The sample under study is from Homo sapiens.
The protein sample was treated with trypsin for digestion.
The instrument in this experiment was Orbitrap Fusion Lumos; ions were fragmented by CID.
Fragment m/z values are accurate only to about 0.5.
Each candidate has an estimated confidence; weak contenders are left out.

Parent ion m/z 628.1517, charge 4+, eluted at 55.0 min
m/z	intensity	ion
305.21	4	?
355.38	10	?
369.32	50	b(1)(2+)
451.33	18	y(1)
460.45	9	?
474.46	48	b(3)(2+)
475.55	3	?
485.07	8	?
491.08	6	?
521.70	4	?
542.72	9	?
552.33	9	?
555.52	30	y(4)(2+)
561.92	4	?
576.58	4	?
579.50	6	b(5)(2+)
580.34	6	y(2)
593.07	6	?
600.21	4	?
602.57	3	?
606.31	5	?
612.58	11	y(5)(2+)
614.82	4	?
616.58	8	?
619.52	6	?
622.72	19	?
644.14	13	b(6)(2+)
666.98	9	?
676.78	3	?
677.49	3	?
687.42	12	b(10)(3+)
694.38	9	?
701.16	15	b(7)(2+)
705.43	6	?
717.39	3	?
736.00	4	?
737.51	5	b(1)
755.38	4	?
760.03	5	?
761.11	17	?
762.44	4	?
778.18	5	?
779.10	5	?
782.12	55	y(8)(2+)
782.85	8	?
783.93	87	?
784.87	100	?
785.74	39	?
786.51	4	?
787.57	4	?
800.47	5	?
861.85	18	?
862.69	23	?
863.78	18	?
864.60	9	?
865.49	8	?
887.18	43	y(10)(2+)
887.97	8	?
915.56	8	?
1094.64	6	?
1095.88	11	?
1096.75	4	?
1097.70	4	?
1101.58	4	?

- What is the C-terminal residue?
  That is lysine (K).

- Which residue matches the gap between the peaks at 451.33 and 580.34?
  It works out to 129.01, which fits glutamate (E) (residue mass 129.04).

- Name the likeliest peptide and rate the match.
  [TMTpro]-K[TMTpro]PIPLENPK[TMTpro]EK[TMTpro], 99%

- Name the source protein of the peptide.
  Nucleolar complex protein 3 homolog (NOC3L, Q8WTT2), residues 60 to 70.